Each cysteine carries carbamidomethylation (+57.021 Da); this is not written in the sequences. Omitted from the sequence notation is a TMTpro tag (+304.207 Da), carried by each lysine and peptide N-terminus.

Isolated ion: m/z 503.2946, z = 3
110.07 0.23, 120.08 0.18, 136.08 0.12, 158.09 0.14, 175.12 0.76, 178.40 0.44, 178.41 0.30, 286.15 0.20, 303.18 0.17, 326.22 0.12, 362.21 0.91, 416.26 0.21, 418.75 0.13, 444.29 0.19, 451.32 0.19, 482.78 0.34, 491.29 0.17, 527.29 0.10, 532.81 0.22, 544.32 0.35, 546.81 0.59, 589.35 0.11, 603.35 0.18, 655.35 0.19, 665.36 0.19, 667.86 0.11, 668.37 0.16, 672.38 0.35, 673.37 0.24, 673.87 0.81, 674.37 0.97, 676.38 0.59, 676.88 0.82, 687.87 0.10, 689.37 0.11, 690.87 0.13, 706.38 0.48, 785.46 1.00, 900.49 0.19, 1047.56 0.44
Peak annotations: {"175.12": "y1", "303.18": "y2", "416.26": "y3", "544.32": "y4", "672.38": "y5", "785.46": "y6", "900.49": "y7", "1047.56": "y8", "362.21": "b3++", "418.75": "b4++", "482.78": "b5++", "546.81": "b6++", "603.35": "b7++", "158.09": "y1-NH3", "286.15": "y2-NH3", "527.29": "y4-NH3", "655.35": "y5-NH3", "706.38": "b3-NH3", "120.08": "Imm-F"}
Proposed sequence: RFDLQQLQR
Match probability: 99%
Modified residues: only the fixed ones; Chemical formula: C60[13C]7H111N19[15N]2O18; Theoretical neutral mass: 1506.8592 Da; Precursor mass error: +1.9 ppm; Share of listed intensity explained: 52%; Backbone bonds with an ion: 8 of 8; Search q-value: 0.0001; Protein: Protein CASP (CUX1, Q13948); Observed mass: 1506.862 Da; Order taken from the database: none

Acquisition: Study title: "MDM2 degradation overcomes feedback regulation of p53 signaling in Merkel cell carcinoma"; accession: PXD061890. Species of origin: Homo sapiens. Cleaved with trypsin. Spectra from Orbitrap Fusion Lumos, fragmentation method HCD.